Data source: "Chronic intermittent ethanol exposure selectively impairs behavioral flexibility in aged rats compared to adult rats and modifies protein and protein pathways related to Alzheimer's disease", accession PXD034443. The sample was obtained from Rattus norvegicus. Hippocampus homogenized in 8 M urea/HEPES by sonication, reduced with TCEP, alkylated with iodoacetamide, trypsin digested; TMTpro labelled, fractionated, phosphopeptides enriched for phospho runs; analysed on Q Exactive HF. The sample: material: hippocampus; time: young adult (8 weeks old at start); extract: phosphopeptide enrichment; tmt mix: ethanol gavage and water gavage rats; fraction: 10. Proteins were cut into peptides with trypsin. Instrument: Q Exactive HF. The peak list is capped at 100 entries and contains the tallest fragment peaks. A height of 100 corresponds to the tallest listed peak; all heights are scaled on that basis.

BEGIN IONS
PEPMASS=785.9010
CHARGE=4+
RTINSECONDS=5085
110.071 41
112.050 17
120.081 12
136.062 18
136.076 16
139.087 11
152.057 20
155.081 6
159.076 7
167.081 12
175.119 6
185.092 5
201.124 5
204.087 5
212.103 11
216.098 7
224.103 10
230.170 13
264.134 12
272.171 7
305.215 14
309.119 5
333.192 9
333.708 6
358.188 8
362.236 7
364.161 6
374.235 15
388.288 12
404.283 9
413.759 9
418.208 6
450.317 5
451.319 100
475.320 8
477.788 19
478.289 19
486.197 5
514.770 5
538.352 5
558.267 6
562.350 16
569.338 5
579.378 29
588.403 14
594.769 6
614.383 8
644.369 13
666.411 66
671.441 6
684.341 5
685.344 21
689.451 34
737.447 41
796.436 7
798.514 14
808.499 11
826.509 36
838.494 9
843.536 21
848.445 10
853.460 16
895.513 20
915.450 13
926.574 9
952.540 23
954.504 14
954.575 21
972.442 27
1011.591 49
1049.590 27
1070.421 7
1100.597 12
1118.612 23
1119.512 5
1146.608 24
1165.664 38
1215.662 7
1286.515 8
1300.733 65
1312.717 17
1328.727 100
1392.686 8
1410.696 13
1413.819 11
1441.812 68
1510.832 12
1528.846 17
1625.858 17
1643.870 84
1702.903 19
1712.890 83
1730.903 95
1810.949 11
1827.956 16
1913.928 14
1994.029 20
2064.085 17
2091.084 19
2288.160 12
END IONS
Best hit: [+304.2071]-GLLTHQGPGYLSDSPPS[+79.9663]PGGTASQK[+304.2071], confident
Chemical formula: C122[13C]14H217N32[15N]4O46P
Intensity explained: 74%
Measured neutral mass: 3139.575 Da
Residues the ladder does not order: P8-G9, P16-S17
Ions assigned: 451.319 is y1, 579.378 is y2, 666.411 is y3, 333.708 is y3++, 737.447 is y4, 838.494 is y5, 895.513 is y6, 952.540 is y7, 1049.590 is y8, 1410.696 is y11, 362.236 is b1, 475.320 is b2, 588.403 is b3, 689.451 is b4, 826.509 is b5, 413.759 is b5++, 954.575 is b6, 477.788 is b6++, 1011.591 is b7, 1165.664 is b9, 1328.727 is b10, 1441.812 is b11, 1528.846 is b12, 1643.870 is b13, 1730.903 is b14, 1827.956 is b15, 562.350 is y2-NH3, 1118.612 is y9-H3PO4, 1215.662 is y10-H3PO4, 1312.717 is y11-H3PO4, 1392.686 is y11-H2O, 671.441 is b4-H2O, 808.499 is b5-H2O, 1510.832 is b12-H2O, 1625.858 is b13-H2O, 1712.890 is b14-H2O, 1994.029 is b17-H3PO4, 2091.084 is b18-H3PO4, 798.514 is a5, 926.574 is a6, 1300.733 is a10, 1413.819 is a11, 1702.903 is a14, 155.081 is internal-GP, 159.076 is internal-GT, 167.081 is internal-SP-H2O, 185.092 is internal-SP, 201.124 is internal-LS, 212.103 is internal-GPG, 216.098 is internal-SQ, 110.071 is imm. H, 136.076 is imm. Y, 305.215 is whole tag, 478.289 is b6++ isotope